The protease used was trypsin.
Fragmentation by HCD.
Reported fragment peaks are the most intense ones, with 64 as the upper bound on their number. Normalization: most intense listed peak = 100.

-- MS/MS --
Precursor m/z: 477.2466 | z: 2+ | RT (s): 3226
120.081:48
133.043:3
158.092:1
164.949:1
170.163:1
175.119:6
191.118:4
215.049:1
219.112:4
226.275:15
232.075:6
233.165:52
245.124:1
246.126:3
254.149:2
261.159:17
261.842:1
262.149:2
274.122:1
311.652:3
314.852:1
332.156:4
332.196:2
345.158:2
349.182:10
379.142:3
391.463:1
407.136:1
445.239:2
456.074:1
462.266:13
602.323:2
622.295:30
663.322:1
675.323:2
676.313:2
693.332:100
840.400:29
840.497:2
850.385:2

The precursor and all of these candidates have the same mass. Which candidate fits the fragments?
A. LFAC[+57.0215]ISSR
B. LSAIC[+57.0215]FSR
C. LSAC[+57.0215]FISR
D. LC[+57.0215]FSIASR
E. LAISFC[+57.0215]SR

A, sequence LFAC[+57.0215]ISSR.

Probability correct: 99%
Fragment annotation:
693.332	y6+
233.165	a2+
120.081	imm F
622.295	y5+
840.400	y7+
261.159	b2+
462.266	y4+
349.182	y3+
175.119	y1+
232.075	int. AC[+57.0215]
191.118	int. FA-CO
219.112	int. FA
332.156	y3-NH3+
311.652	y5++
379.142	int. FAC[+57.0215]
133.043	imm C(cam)
246.126	int. C[+57.0215]I-CO
675.323	y6-H2O+
332.196	b3+
345.158	int. AC[+57.0215]I
676.313	y6-NH3+
445.239	y4-NH3+
262.149	y2+
245.124	y2-NH3+
158.092	y1-NH3+
274.122	int. C[+57.0215]I